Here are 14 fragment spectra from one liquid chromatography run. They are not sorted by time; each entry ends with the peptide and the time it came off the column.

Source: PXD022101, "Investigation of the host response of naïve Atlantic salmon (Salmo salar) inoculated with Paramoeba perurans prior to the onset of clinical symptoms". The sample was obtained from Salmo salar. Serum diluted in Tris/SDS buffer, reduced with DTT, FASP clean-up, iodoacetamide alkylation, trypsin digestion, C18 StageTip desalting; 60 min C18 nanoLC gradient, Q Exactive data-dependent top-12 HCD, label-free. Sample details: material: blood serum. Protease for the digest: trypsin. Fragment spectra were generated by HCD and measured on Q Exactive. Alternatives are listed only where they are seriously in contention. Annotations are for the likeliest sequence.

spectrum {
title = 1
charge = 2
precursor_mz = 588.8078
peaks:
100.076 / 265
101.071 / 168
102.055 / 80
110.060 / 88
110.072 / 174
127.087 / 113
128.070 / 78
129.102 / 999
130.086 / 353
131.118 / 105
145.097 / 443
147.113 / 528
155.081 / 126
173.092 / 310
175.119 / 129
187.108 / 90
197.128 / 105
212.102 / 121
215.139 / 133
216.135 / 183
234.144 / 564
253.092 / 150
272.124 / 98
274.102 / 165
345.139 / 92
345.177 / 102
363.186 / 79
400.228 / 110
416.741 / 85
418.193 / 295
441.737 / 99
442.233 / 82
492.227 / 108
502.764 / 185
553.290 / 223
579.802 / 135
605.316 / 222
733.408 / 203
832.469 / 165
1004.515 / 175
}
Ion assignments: 147.113 -> y1 +K | 234.144 -> y2 +S | 363.186 -> y3 +E | 492.227 -> y4 +E | 605.316 -> y5 +L | 733.408 -> y6 +K | 832.469 -> y7 +V | 416.741 -> y7++ | 1004.515 -> y9 +GD | 502.764 -> y9++ | 553.290 -> y10++ +T | 173.092 -> b2 +AT | 345.139 -> b4 +GD | 129.102 -> y1-H2O | 130.086 -> y1-NH3 | 216.135 -> y2-H2O | 345.177 -> y3-H2O | 155.081 -> b2-H2O | 212.102 -> b3-H2O | 145.097 -> a2 | 579.802 -> precursor-H2O++ | 272.124 -> int GDV | 274.102 -> int TGD | 102.055 -> immonium E
Sequence: ATGDVKLEESK
Posterior probability: 99%
tR = 9.2 min

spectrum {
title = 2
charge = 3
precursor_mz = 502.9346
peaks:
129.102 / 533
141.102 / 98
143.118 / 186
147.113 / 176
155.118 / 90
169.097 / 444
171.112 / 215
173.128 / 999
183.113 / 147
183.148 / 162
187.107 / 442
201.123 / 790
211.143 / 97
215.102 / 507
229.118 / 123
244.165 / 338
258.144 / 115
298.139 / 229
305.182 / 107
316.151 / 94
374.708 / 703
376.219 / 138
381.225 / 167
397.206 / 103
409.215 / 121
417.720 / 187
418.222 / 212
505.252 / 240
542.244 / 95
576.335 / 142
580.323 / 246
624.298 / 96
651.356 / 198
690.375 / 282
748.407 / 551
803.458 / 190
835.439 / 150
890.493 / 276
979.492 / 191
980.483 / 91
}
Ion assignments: 147.113 -> y1 +K | 244.165 -> y2 +P | 381.225 -> y3 +H | 580.323 -> y5 +AQ | 651.356 -> y6 +A | 748.407 -> y7 +P | 374.708 -> y7++ | 835.439 -> y8 +S | 418.222 -> y8++ | 979.492 -> y10 +GS | 215.102 -> b2 +VD | 129.102 -> y1-H2O | 409.215 -> y8-H2O++ | 397.206 -> b4-H2O | 187.107 -> a2 | 258.144 -> int SLG | 298.139 -> int DLS-H2O | 316.151 -> int DLS | 505.252 -> int PAAQH
Sequence: VDLSLGSSPAAQHPK
Posterior probability: 99%
Further peaks fit a co-eluting peptide: ISLNTVASAK (2+), giving 201.123 -> b2 | 305.182 -> y3 | 376.219 -> y4 | 576.335 -> y6 | 690.375 -> y7 | 803.458 -> y8 | 890.493 -> y9
tR = 22.9 min

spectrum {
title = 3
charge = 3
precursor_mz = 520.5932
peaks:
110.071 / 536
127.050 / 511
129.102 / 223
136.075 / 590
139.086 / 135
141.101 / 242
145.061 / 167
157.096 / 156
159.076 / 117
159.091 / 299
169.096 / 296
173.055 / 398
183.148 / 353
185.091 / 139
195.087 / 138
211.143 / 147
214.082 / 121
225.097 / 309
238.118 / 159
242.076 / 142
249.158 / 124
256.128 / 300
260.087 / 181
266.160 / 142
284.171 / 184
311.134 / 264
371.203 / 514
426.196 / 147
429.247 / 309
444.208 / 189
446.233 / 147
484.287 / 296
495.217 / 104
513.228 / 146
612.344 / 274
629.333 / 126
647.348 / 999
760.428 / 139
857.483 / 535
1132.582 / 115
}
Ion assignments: 284.171 -> y2 +HK | 371.203 -> y3 +S | 484.287 -> y4 +I | 647.348 -> y5 +Y | 760.428 -> y6 +I | 857.483 -> y7 +P | 429.247 -> y7++ | 173.055 -> b2 +GD | 260.087 -> b3 +S | 129.102 -> y1-H2O | 266.160 -> y2-H2O | 629.333 -> y5-H2O | 242.076 -> b3-H2O | 145.061 -> a2 | 141.101 -> int PA-CO | 157.096 -> int SP-CO | 159.076 -> int AS | 169.096 -> int PA | 183.148 -> int PI-CO | 185.091 -> int SP | 211.143 -> int PI | 225.097 -> int SH | 238.118 -> int SPA-H2O | 256.128 -> int SPA | 444.208 -> int PASST | 110.071 -> immonium H | 136.075 -> immonium Y
Sequence: GDSPASSTPIYISHK
Posterior probability: 95%
tR = 19.8 min

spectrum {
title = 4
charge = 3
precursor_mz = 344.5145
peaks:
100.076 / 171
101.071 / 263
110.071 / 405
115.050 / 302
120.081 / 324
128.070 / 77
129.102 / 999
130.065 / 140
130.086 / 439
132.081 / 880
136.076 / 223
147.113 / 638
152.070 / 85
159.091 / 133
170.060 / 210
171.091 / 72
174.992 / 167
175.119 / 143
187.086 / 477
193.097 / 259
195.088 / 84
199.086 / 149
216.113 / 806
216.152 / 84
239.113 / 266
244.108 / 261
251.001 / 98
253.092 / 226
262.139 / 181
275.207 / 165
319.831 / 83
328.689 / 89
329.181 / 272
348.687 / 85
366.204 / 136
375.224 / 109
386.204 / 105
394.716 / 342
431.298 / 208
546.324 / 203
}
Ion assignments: 147.113 -> y1 +K | 275.207 -> y2 +K | 431.298 -> y4 +GV | 216.152 -> y4++ | 546.324 -> y5 +D | 366.204 -> y7++ +GQ | 394.716 -> y8++ +G | 244.108 -> b2 +GW | 129.102 -> y1-H2O | 130.086 -> y1-NH3 | 328.689 -> y6-H2O++ | 329.181 -> y6-NH3++ | 386.204 -> y8-NH3++ | 216.113 -> a2 | 101.071 -> immonium Q | 159.091 -> immonium W
Sequence: GWGGQDGVKK
Posterior probability: 99%
tR = 8.2 min

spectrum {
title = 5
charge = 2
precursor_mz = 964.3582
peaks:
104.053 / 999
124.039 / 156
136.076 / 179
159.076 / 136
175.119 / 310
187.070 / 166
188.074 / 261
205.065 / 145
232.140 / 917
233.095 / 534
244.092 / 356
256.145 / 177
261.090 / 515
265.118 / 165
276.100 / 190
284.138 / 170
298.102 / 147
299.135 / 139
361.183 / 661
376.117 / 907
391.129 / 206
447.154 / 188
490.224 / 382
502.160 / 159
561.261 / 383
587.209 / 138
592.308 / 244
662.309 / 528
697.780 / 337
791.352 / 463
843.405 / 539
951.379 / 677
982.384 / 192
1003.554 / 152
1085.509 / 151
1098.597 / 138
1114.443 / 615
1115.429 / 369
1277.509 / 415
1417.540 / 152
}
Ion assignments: 175.119 -> y1 +R | 232.140 -> y2 +G | 361.183 -> y3 +E | 490.224 -> y4 +E | 561.261 -> y5 +A | 662.309 -> y6 +T | 791.352 -> y7 +E | 951.379 -> y8 +C[Carbamidomethyl] | 1114.443 -> y9 +Y | 1277.509 -> y10 +Y | 261.090 -> b2 +ME | 376.117 -> b3 +D | 447.154 -> b4 +A | 587.209 -> b6-CH4SO | 233.095 -> a2 | 159.076 -> int DA-CO | 187.070 -> int DA | 205.065 -> int GM[Oxidation] | 244.092 -> int DAG | 276.100 -> int AGM[Oxidation] | 391.129 -> int C[Carbamidomethyl]ET | 104.053 -> immonium M | 136.076 -> immonium Y
Sequence: MEDAGM[Oxidation]YYC[Carbamidomethyl]ETAEEGR
Posterior probability: 99%
tR = 21.7 min

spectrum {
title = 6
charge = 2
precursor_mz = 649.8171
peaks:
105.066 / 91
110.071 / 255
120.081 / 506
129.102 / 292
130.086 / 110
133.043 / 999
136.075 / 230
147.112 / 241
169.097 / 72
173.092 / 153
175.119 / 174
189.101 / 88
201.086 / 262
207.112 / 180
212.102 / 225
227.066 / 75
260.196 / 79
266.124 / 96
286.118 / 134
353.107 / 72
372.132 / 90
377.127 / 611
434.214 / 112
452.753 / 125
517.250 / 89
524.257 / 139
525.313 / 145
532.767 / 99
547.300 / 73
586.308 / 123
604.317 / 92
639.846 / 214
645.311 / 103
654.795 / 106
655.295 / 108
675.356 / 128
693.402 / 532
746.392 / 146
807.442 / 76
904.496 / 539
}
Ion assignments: 147.112 -> y1 +K | 260.196 -> y2 +L | 525.313 -> y4 +HQ | 693.402 -> y6 +PA | 807.442 -> y7 +N | 904.496 -> y8 +P | 452.753 -> y8++ | 532.767 -> y9++ +C[Carbamidomethyl] | 129.102 -> y1-H2O | 130.086 -> y1-NH3 | 524.257 -> y9-NH3++ | 377.127 -> b3-H2O | 207.112 -> a2 | 169.097 -> int PA | 212.102 -> int PN | 266.124 -> int HQ | 372.132 -> int C[Carbamidomethyl]PN | 434.214 -> int PAHQ | 517.250 -> int PNPAH | 547.300 -> int PAHQL | 645.311 -> int PNPAHQ | 110.071 -> immonium H | 120.081 -> immonium F | 133.043 -> immonium C(cam)
Sequence: FSC[Carbamidomethyl]PNPAHQLK
Posterior probability: 99%
tR = 19.3 min

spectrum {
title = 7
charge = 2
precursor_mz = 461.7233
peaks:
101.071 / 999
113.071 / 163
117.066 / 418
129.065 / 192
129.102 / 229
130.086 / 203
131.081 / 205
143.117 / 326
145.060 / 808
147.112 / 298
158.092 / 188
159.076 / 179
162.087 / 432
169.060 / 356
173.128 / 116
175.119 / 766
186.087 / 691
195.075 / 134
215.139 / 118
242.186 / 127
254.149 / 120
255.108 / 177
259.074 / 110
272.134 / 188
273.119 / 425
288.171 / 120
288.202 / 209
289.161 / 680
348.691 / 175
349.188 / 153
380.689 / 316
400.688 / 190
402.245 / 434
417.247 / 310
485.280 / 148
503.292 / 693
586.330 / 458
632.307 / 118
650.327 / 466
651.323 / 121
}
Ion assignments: 175.119 -> y1 +R | 289.161 -> y2 +N | 402.245 -> y3 +L | 503.292 -> y4 +T | 650.327 -> y5 +M[Oxidation] | 145.060 -> b2 +SG | 273.119 -> b3 +Q | 158.092 -> y1-NH3 | 272.134 -> y2-NH3 | 485.280 -> y4-H2O | 586.330 -> y5-CH4SO | 380.689 -> y6-H2O++ | 255.108 -> b3-H2O | 117.066 -> a2 | 186.087 -> int GQ | 215.139 -> int TL | 101.071 -> immonium Q
Sequence: SGQM[Oxidation]TLNR
Posterior probability: 99%
tR = 9.9 min

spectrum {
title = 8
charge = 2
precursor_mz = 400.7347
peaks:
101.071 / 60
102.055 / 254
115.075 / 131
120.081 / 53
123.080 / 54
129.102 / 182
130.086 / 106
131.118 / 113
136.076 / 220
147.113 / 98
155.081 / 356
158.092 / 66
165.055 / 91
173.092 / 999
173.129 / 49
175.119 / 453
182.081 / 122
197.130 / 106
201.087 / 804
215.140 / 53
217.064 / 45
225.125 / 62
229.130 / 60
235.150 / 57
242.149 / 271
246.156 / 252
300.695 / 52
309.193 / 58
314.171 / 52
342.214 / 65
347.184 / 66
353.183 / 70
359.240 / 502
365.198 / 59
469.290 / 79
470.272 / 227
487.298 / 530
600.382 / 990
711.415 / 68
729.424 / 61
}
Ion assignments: 175.119 -> y1 +R | 246.156 -> y2 +A | 359.240 -> y3 +L | 487.298 -> y4 +Q | 600.382 -> y5 +L | 300.695 -> y5++ | 729.424 -> y6 +E | 201.087 -> b2 +AE | 314.171 -> b3 +L | 158.092 -> y1-NH3 | 229.130 -> y2-NH3 | 342.214 -> y3-NH3 | 469.290 -> y4-H2O | 470.272 -> y4-NH3 | 711.415 -> y6-H2O | 173.092 -> a2 | 242.149 -> int LQ | 101.071 -> immonium Q | 102.055 -> immonium E
Sequence: AELQLAR
Posterior probability: 99%
tR = 48.9 min

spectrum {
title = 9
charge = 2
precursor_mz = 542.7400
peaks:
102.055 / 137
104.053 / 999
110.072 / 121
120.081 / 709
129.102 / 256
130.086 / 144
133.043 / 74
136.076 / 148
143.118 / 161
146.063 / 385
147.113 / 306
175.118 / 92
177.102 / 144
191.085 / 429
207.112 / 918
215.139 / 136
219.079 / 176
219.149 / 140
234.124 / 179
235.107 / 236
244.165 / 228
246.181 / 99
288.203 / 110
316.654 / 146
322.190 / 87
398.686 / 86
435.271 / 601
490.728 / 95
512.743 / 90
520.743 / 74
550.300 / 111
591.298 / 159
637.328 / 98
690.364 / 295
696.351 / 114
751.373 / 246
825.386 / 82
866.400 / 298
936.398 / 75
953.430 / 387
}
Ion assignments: 175.118 -> y1 +R | 288.203 -> y2 +L | 435.271 -> y3 +F | 550.300 -> y4 +D | 637.328 -> y5 +S | 866.400 -> y7 +ND | 219.079 -> b2 +M[Oxidation]A | 191.085 -> a2 | 104.053 -> immonium M | 120.081 -> immonium F
Sequence: M[Oxidation]ANDSDFLR
Posterior probability: 98%
tR = 25.3 min

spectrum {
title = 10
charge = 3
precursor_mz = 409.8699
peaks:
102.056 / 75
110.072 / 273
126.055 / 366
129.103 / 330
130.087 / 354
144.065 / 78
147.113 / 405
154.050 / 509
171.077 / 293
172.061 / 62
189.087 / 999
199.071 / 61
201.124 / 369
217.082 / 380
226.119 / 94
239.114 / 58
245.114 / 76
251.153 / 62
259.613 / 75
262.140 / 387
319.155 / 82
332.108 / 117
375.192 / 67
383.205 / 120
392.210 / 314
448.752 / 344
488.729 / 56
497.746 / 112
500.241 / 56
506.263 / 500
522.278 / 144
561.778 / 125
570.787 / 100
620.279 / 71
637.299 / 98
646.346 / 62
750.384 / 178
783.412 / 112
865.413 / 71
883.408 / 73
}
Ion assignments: 147.113 -> y1 +K | 262.140 -> y2 +D | 646.346 -> y5 +RVE | 783.412 -> y6 +H | 392.210 -> y6++ | 448.752 -> y7++ +L | 506.263 -> y8++ +D | 570.787 -> y9++ +E | 217.082 -> b2 +SE | 332.108 -> b3 +D | 129.103 -> y1-H2O | 130.087 -> y1-NH3 | 245.114 -> y2-NH3 | 383.205 -> y6-H2O++ | 497.746 -> y8-NH3++ | 561.778 -> y9-H2O++ | 199.071 -> b2-H2O | 189.087 -> a2 | 251.153 -> int LH | 522.278 -> int DLHR | 102.056 -> immonium E | 110.072 -> immonium H
Sequence: SEDLHRVEDK
Posterior probability: 99%
tR = 5.7 min

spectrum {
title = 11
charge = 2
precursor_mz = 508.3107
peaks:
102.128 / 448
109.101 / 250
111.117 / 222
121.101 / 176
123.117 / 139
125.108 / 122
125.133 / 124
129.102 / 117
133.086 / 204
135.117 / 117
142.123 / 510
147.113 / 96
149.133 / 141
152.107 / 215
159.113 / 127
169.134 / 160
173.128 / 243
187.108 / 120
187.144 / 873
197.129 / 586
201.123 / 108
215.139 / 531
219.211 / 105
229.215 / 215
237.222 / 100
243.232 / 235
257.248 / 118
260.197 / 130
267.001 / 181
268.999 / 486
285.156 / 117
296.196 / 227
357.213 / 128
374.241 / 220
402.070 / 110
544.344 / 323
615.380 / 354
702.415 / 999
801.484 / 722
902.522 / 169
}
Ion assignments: 147.113 -> y1 +K | 260.197 -> y2 +L | 374.241 -> y3 +N | 544.344 -> y5 +GL | 615.380 -> y6 +A | 702.415 -> y7 +S | 801.484 -> y8 +V | 902.522 -> y9 +T | 215.139 -> b2 +LT | 129.102 -> y1-H2O | 357.213 -> y3-NH3 | 197.129 -> b2-H2O | 296.196 -> b3-H2O | 187.144 -> a2 | 159.113 -> int VS-CO | 173.128 -> int TV-CO | 187.108 -> int VS | 201.123 -> int TV | 285.156 -> int GLN
Sequence: LTVSAGLNLK
Posterior probability: 99%
tR = 57.8 min

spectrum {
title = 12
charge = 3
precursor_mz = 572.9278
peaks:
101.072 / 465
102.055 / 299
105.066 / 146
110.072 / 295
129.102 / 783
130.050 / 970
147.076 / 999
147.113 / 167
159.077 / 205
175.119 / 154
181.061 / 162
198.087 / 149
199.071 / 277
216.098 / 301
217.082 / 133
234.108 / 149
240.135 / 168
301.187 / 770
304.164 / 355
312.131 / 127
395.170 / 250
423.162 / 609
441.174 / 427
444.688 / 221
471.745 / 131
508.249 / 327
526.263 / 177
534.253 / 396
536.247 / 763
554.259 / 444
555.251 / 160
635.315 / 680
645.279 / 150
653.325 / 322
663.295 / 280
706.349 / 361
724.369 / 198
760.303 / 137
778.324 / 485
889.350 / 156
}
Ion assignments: 147.076 -> y1 +Q | 234.108 -> y2 +S | 534.253 -> y5 +KDG | 663.295 -> y6 +E | 778.324 -> y7 +D | 217.082 -> b2 +ES | 441.174 -> b4 +SH | 554.259 -> b5 +I | 653.325 -> b6 +V | 724.369 -> b7 +A | 130.050 -> y1-NH3 | 216.098 -> y2-H2O | 645.279 -> y6-H2O | 760.303 -> y7-H2O | 889.350 -> y8-NH3 | 444.688 -> y8-H2O++ | 199.071 -> b2-H2O | 423.162 -> b4-H2O | 536.247 -> b5-H2O | 635.315 -> b6-H2O | 706.349 -> b7-H2O | 102.055 -> a1 | 526.263 -> a5 | 159.077 -> int AS | 312.131 -> int SSH | 101.072 -> immonium Q | 110.072 -> immonium H
Sequence: ESSHIVASQDEKDGSQ
Posterior probability: 99%
tR = 0.3 min

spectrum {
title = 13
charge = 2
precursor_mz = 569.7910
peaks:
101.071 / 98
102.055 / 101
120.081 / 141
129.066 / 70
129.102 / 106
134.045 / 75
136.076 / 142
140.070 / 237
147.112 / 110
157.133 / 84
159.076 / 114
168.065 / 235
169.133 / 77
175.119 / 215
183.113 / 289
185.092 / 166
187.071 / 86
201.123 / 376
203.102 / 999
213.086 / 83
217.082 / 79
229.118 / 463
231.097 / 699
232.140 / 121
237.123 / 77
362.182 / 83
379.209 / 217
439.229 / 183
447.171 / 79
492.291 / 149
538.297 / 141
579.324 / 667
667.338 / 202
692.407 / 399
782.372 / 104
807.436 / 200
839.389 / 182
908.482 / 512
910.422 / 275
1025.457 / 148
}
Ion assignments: 175.119 -> y1 +R | 232.140 -> y2 +G | 379.209 -> y3 +F | 492.291 -> y4 +I | 579.324 -> y5 +S | 692.407 -> y6 +I | 807.436 -> y7 +D | 908.482 -> y8 +T | 231.097 -> b2 +TE | 447.171 -> b4 +TD | 362.182 -> y3-NH3 | 213.086 -> b2-H2O | 203.102 -> a2 | 183.113 -> int IS-H2O | 201.123 -> int IS | 217.082 -> int TD | 102.055 -> immonium E | 120.081 -> immonium F
Sequence: TETDISIFGR
Posterior probability: 99%
Further peaks fit a co-eluting peptide: LDAGDEVYTR (2+), giving 229.118 -> b2 | 439.229 -> y3 | 538.297 -> y4 | 667.338 -> y5 | 782.372 -> y6 | 839.389 -> y7 | 910.422 -> y8 | 1025.457 -> y9
tR = 37.6 min

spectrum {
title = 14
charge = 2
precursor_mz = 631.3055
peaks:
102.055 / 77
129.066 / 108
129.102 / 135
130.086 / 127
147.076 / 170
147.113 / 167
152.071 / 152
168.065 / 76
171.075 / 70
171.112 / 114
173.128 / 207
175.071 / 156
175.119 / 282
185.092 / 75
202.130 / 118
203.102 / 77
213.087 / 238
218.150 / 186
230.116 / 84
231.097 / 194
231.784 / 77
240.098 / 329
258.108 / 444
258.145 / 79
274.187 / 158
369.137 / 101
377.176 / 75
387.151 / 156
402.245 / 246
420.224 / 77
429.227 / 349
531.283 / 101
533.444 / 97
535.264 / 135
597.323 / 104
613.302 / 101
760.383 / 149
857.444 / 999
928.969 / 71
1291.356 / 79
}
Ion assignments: 175.119 -> y1 +R | 274.187 -> y2 +V | 402.245 -> y4 +GA | 531.283 -> y5 +E | 857.444 -> y8 +PTQ | 429.227 -> y8++ | 175.071 -> b2 +SS | 420.224 -> y8-H2O++ | 535.264 -> y10-H2O++ | 258.108 -> b3-H2O | 387.151 -> b4-H2O | 147.076 -> a2 | 129.066 -> int GA | 171.112 -> int AV | 203.102 -> int TE-CO | 213.087 -> int TE-H2O | 231.097 -> int TE | 102.055 -> immonium E
Sequence: SSTEPTQEGAVR
Posterior probability: 99%
tR = 2.0 min